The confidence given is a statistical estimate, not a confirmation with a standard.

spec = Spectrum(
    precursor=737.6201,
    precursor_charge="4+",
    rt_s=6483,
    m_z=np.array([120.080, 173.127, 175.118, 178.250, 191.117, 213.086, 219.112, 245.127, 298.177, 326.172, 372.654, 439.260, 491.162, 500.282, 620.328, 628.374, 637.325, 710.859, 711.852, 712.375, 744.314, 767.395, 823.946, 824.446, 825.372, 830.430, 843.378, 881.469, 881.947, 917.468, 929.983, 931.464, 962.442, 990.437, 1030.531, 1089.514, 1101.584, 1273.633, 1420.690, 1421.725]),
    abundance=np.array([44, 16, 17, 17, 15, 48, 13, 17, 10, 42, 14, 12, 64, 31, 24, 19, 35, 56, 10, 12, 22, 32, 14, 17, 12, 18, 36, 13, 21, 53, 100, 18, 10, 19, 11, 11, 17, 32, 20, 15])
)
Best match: FASAGYM[Oxidation]VFVPDILFGDAISSDKPIDR
Reliability: very high
Other contenders: none found
PTMs: oxidation on M7
Chemical formula: C135H203N31O41S
Cleavages seen: 16 of 26
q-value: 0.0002
Assignments: 120.080 = Imm-F, 175.118 = y(1), 191.117 = a(2), 213.086 = internal-PD, 219.112 = b(2), 326.172 = internal-PDI, 500.282 = y(4), 620.328 = y(17)(3+), 628.374 = y(5), 637.325 = y(12)(2+), 710.859 = y(13)(2+), 744.314 = b(7), 767.395 = y(14)(2+), 823.946 = y(15)(2+), 824.446 = y(15)(2+) M+1, 825.372 = b(8)-18, 830.430 = y(7), 843.378 = b(8), 881.469 = y(16)(2+), 917.468 = y(8), 929.983 = y(17)(2+), 962.442 = a(9), 990.437 = b(9), 1089.514 = b(10), 1101.584 = y(10), 1273.633 = y(12), 1420.690 = y(13)

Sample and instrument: Recorded for this sample: organism: Saccharomyces cerevisiae. Digestion was done with trypsin. How were the ions fragmented? By HCD.